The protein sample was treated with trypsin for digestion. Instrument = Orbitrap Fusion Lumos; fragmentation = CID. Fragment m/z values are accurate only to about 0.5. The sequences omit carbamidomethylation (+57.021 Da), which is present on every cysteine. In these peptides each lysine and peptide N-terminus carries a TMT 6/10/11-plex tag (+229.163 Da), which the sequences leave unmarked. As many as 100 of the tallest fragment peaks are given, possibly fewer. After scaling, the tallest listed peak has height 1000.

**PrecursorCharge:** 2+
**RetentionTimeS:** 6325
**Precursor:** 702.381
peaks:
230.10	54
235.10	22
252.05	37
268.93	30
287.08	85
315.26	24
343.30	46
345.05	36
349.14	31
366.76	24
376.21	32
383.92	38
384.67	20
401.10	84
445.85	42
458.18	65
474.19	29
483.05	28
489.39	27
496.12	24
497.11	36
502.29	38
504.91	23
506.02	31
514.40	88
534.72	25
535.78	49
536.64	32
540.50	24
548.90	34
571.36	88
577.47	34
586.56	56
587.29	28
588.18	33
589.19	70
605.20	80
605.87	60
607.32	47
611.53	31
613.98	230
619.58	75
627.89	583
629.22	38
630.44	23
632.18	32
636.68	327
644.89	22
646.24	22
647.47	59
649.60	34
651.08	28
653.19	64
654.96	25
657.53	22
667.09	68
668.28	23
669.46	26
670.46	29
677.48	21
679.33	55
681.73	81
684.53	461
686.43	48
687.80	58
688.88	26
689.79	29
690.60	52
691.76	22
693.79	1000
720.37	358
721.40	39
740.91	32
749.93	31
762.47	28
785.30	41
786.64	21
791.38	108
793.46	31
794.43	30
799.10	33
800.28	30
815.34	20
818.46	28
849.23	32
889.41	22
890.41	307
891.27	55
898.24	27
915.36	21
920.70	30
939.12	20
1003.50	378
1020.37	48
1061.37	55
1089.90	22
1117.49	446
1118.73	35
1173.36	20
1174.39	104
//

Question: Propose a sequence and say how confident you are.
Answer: IYVDAVINHM - 99%

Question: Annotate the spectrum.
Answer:
y2 287.08
a1 315.26
y3 401.10
y4-H2O 496.12
b3-H2O 587.29
b3 605.20
b9^2 627.89
y6 684.53
precursor-H2O^2 693.79
b4 720.37
b4 isotope 721.40
b5 791.38
b6 890.41
b6 isotope 891.27
b7 1003.50
y9 1061.37
b8 1117.49

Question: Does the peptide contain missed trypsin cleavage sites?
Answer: None present.

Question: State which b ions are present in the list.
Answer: b3, b4, b5, b6, b7, b8 and b9.